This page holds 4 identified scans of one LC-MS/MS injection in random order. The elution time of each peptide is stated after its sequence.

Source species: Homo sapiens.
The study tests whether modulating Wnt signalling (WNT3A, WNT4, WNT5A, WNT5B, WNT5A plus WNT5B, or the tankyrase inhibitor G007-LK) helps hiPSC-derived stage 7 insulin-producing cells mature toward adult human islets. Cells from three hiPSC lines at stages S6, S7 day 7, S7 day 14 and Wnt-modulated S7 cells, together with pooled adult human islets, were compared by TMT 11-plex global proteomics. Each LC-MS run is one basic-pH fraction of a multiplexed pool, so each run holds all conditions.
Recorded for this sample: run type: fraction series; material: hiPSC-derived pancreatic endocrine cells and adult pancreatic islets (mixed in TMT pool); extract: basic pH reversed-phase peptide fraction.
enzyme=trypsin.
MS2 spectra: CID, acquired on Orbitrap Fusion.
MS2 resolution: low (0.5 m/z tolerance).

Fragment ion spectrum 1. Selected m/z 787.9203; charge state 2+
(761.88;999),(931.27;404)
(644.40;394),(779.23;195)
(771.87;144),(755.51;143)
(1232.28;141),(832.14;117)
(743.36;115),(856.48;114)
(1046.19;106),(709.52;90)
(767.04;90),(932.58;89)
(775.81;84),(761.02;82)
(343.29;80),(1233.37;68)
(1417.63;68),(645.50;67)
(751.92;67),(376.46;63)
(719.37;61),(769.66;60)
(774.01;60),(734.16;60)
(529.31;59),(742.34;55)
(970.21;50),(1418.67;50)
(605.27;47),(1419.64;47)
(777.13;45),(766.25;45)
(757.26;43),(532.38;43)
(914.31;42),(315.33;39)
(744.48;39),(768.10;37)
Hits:
  (+229.16)-LWDVLNGNC(+57.02)VR (99%)
Marked peaks: y_5 605.27, y_6 719.37, y_7 832.14, y_8 931.27, y_9 1046.19, y_10 1232.28, b_1 343.29, b_2 529.31, b_3 644.40, b_4 743.36, b_5 856.48, y_8-NH3 914.31, a_1 315.33, b_3 isotope 645.50, b_4 isotope 744.48, y_10 isotope 1233.37
RT: 126.1 min

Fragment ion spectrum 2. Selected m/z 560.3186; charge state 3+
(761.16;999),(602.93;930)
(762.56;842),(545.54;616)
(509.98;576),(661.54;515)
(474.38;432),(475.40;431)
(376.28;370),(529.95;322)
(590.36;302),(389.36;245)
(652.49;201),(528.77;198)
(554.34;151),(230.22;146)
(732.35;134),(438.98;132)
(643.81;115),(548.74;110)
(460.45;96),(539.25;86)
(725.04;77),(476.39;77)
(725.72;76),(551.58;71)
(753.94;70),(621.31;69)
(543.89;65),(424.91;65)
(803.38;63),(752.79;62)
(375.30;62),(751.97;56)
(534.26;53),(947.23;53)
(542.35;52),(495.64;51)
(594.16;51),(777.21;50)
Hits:
  (+229.16)-RMMEVAAADVK(+229.16) (99%)
Marked peaks: y_1 376.28, y_3 590.36, y_4 661.54, y_5 732.35, y_6 803.38, b_4 777.21, b_4++ 389.36, b_5++ 438.98, b_6++ 474.38, b_7++ 509.98, b_8++ 545.54, b_9++ 602.93, b_10++ 652.49, b_10-NH3++ or b_10-H2O++ 643.81, prec-H2O+++ 554.34
RT: 48.0 min

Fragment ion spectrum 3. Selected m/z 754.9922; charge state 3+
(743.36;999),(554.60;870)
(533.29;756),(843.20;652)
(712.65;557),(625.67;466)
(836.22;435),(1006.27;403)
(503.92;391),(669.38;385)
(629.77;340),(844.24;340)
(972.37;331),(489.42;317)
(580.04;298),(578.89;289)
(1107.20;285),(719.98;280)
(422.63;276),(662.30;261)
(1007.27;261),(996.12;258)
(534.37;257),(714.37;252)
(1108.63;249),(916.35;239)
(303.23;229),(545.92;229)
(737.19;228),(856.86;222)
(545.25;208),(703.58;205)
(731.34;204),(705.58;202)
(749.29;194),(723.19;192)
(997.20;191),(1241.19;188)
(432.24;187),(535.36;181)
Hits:
  (+229.16)-VC(+57.02)PQEYTC(+57.02)C(+57.02)SSETEQR (99%)
Marked peaks: y_2 303.23, y_3 432.24, y_4 533.29, y_5 662.30, y_6 749.29, y_7 836.22, y_8 996.12, y_9++ 578.89, b_5 843.20, b_6 1006.27, b_7 1107.20, b_13++ 916.35, y_6-H2O 731.34, b_12-H2O++ 856.86, b_9++ or b_4 714.37, y_4 isotope 534.37, b_5 isotope 844.24, y_8 isotope 997.20, b_6 isotope 1007.27
RT: 27.3 min

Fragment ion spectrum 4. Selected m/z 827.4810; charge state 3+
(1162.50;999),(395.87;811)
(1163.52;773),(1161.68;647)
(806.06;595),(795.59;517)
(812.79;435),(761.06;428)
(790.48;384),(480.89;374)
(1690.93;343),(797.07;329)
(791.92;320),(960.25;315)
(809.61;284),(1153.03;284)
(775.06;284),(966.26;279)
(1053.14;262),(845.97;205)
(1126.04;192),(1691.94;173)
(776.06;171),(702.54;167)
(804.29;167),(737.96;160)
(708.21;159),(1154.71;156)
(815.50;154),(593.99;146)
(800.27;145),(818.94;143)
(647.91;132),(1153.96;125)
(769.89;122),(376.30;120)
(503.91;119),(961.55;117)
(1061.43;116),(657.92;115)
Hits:
  (+229.16)-EK(+229.16)EDLLC(+57.02)GATDGK(+229.16)K(+229.16) (99%)
Marked peaks: y_1 376.30, y_3 790.48, y_3++ 395.87, y_5++ 503.91, y_8++ 647.91, y_10++ 761.06, y_11++ 818.94, y_13++ 1061.43, y_13+++ 708.21, b_4++ 480.89, b_6++ 593.99, b_9++ 737.96, b_11 1690.93, b_11++ 845.97, y_11-H2O++ 809.61, b_8++ or b_13+++ 702.54, b_11 isotope 1691.94
RT: 54.5 min